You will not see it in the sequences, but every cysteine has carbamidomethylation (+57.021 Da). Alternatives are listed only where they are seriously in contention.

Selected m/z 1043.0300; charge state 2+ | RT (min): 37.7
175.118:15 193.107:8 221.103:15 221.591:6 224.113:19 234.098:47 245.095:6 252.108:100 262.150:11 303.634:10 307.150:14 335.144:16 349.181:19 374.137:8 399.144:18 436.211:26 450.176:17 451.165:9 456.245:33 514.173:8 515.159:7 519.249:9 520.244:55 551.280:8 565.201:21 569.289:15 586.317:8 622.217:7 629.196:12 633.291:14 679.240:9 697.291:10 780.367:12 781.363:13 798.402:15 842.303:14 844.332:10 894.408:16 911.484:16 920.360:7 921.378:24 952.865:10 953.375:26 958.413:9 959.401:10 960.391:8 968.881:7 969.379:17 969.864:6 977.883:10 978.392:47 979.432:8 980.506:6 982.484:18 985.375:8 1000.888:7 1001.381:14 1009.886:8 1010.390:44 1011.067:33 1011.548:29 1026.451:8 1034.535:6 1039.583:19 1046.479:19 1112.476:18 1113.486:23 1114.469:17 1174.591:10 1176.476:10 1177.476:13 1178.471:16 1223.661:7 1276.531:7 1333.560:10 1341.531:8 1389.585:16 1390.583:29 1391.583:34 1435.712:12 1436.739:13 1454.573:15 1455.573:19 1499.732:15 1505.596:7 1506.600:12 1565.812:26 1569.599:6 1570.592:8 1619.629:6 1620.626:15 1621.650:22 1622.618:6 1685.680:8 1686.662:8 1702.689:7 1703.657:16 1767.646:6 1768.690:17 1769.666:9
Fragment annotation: y4 (520.244) | y9 (1046.479) | y10 (1174.591) | y13 (1499.732) | b5 (586.317) | b7 (798.402) | b8 (911.484) | b9 (1039.583) | b11 (1223.661) | b14 (1565.812) | y4-CH4SO (456.245) | y9-CH4SO (982.484) | b5-NH3 (569.289) | b7-NH3 (781.363) | precursor-NH3 2+ (1034.535)
Suggested sequence: KLETNPDIKPSNVEPM(+15.99)EK
Conf.: fairly high
Other possibilities: none in contention
PTMs: oxidation on M16
Calculated monoisotopic mass: 2084.0460 Da
Mass error: -0.3 ppm
Share of listed intensity explained: 18%
From protein: Guanine nucleotide-binding protein-like 3 (GNL3, Q9BVP2)
Neutral mass: 2084.045 Da
Residues whose order the peaks leave open: K1-N5, P6-D7, P10-S11, N12-E14, P15-K18

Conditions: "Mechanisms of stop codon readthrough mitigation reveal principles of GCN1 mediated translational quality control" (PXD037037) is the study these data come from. Organisms in this study: Caenorhabditis elegans and Homo sapiens. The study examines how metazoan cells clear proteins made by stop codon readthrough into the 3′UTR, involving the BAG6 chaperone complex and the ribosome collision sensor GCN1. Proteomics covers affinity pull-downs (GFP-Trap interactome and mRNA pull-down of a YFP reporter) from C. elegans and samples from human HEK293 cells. Digestion was done with trypsin. For these measurements the instrument was Q Exactive HF and fragmentation was done by HCD.